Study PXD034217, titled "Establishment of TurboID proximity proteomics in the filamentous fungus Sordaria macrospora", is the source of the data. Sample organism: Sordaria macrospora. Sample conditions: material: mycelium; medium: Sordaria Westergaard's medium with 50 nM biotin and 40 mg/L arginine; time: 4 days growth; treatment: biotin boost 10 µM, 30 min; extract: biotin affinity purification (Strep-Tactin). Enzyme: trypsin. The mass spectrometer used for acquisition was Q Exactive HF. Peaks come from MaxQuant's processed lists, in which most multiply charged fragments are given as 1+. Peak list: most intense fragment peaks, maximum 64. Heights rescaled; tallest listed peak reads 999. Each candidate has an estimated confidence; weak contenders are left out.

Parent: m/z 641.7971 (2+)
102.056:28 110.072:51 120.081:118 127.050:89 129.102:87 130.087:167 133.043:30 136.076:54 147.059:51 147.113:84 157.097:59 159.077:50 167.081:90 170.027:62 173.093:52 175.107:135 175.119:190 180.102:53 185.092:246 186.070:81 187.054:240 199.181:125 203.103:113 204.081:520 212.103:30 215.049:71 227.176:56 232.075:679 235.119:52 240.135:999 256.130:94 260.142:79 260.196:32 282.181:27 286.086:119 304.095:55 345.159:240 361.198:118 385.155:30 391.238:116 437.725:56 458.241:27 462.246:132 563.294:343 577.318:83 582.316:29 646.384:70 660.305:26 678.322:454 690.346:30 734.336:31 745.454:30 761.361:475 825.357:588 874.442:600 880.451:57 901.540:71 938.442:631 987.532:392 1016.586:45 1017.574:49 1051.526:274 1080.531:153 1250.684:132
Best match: GC[+71.0371]LLM[+15.9949]DTTWR (medium, 75%)
Measured neutral mass: 1281.580 Da
Fragment ions: 175.107 is int. TT-28; 175.119 is y1; 185.092 is int. TT-18; 199.181 is int. LL-28; 203.103 is int. TT; 204.081 is a2; 227.176 is int. LL; 232.075 is b2; 345.159 is b3; 361.198 is y2; 458.241 is b4; 462.246 is y3; 563.294 is y4; 660.305 is y5-18; 678.322 is y5; 761.361 is y6-64; 825.357 is y6; 874.442 is y7-64; 938.442 is y7; 987.532 is y8-64; 1051.526 is y8